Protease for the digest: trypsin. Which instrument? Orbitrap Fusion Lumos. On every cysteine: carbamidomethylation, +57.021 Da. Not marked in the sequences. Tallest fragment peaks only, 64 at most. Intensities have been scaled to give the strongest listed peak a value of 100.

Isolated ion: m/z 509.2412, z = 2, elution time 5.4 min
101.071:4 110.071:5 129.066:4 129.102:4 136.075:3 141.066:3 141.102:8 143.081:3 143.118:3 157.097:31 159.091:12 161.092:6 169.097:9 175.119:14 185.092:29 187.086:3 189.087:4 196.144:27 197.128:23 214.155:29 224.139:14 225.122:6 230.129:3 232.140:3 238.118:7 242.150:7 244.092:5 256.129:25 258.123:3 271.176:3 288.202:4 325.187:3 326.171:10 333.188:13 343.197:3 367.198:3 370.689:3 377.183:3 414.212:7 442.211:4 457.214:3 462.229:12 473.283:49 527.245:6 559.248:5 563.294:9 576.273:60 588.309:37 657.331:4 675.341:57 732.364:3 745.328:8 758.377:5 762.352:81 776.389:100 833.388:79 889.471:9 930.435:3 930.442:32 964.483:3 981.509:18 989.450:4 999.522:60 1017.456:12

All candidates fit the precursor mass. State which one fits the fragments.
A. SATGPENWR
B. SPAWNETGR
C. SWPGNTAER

B, namely SPAWNETGR. b and y ions matched: 2 for A, 11 for B and 2 for C.

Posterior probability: 0.99
Fragment matches: 141.102 -> int PA-CO, 157.097 -> a2, 159.091 -> imm. W, 169.097 -> int PA, 175.119 -> y1, 185.092 -> b2, 230.129 -> int AW-CO, 232.140 -> y2, 238.118 -> b3-H2O, 244.092 -> int NE, 256.129 -> b3, 258.123 -> int AW, 333.188 -> y3, 414.212 -> a4, 442.211 -> b4, 457.214 -> y8-NH3^2, 462.229 -> y4, 559.248 -> y5-NH3, 576.273 -> y5, 745.328 -> y6-NH3, 762.352 -> y6, 833.388 -> y7, 930.442 -> y8